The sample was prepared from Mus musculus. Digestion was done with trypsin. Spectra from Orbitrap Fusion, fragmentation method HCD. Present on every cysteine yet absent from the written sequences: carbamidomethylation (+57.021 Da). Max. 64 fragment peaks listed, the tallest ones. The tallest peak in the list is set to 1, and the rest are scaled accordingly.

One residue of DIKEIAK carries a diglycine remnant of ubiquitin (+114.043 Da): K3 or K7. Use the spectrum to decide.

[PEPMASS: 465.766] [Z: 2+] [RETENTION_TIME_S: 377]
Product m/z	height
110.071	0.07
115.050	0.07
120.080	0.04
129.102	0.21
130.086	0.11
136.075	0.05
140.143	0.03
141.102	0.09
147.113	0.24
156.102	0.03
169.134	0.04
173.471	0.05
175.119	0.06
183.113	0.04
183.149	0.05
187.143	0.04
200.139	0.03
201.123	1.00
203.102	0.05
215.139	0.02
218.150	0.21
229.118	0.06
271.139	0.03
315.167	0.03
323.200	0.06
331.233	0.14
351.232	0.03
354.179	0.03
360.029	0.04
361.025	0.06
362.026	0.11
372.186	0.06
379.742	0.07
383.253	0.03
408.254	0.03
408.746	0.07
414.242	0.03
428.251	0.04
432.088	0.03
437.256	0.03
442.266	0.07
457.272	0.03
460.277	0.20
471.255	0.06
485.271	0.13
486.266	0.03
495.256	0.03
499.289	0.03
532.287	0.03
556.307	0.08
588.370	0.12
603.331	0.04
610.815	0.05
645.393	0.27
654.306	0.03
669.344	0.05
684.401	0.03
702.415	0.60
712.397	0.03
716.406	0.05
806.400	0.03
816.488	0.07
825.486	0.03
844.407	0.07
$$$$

The peptide is DIK(+114.04)EIAK; the site is K3. Ion evidence (y1+ at 147.113, y2+ at 218.150 and y4+ at 460.277) fits K3, not K7.

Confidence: 0.99
Assignments: y1-H2O+ at 129.102 | y1-NH3+ at 130.086 | y1+ at 147.113 | y2-H2O+ at 200.139 | a2+ at 201.123 | y2+ at 218.150 | b2+ at 229.118 | y3+ at 331.233 | internal K(+114.04)E-H2O at 354.179 | internal K(+114.04)E at 372.186 | y6++ at 408.254 | y4-H2O+ at 442.266 | y4+ at 460.277 | b3+ at 471.255 | internal IK(+114.04)E at 485.271 | internal K(+114.04)EIA at 556.307 | y5-H2O+ at 684.401 | y5+ at 702.415